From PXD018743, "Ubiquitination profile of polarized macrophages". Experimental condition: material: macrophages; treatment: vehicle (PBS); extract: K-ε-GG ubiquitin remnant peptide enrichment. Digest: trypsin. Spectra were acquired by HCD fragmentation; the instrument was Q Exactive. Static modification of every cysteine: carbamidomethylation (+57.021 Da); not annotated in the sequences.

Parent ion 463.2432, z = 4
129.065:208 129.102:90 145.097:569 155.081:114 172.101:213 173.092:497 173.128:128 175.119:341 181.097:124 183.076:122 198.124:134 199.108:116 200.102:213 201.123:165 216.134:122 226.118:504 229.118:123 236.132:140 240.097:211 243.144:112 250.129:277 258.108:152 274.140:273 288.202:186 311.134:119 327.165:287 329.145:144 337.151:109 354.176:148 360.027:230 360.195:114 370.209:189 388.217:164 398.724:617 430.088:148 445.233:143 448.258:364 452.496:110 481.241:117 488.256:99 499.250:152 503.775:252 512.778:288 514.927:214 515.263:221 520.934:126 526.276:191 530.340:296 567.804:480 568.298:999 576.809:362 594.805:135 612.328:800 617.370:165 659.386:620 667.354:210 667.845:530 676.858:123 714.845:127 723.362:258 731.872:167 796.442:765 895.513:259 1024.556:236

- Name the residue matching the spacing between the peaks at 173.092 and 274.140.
  gap=101.048; residue=threonine (T); residue mass=101.048

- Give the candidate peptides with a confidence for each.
  TATPQQAQEVHEK[GG]LR (prob. 0.99)

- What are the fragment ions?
  568.298 (y8-NH3(2+)), 612.328 (y9(2+)), 796.442 (y5), 659.386 (y4), 398.724 (y5(2+)), 145.097 (a2), 667.845 (y10-NH3(2+)), 226.118 (internal PQ), 173.092 (b2), 567.804 (y8-H2O(2+)), 448.258 (y6(2+)), 576.809 (y8(2+)), 175.119 (y1), 530.340 (y3), 512.778 (y7(2+)), 327.165 (internal TPQ), 274.140 (b3), 895.513 (y6), 503.775 (y7-H2O(2+)), 1024.556 (y7), 200.102 (internal QA), 240.097 (internal QE-H2O), 667.354 (y10-H2O(2+)), 526.276 (y12(3+)), 288.202 (y2), 731.872 (y11-NH3(2+)), 201.123 (internal EV-CO), 258.108 (internal QE), 499.250 (b5), 354.176 (internal PQQ), 329.145 (internal AQE), 198.124 (internal PQ-CO), 181.097 (internal TP-H2O), 229.118 (internal EV), 311.134 (internal AQE-H2O), 481.241 (b5-H2O), 199.108 (internal TP), 155.081 (b2-H2O)